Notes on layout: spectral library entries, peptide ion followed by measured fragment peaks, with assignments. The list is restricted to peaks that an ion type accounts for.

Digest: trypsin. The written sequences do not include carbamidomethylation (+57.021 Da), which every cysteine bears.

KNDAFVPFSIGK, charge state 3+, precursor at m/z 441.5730
120.082 37 immonium F
130.088 29 y(1)-NH3
147.111 29 y(1)
204.133 64 y(2)
217.135 51 int PF-CO
230.079 29 int ND
245.127 43 int PF
301.114 51 int NDA
317.219 75 y(3)
332.160 49 int PFS
404.251 94 y(4)
429.203 81 b(4)
548.283 68 a(5)
551.318 211 y(5)
559.253 109 b(5)-NH3
576.277 772 b(5)
648.370 999 y(6)
658.325 59 b(6)-NH3
675.346 269 b(6)
Certainty: very high, 99%

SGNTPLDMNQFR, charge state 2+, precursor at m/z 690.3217
259.106 82 b(3)
332.155 22 a(4)
360.151 60 b(4)
510.746 80 y(8)++
552.278 27 b(6)-H2O
564.299 43 y(4)
570.281 40 b(6)
685.326 32 b(7)
810.344 91 y(6)
923.442 123 y(7)
1003.482 32 y(8)-NH3
1020.483 999 y(8)
Certainty: very high, 99%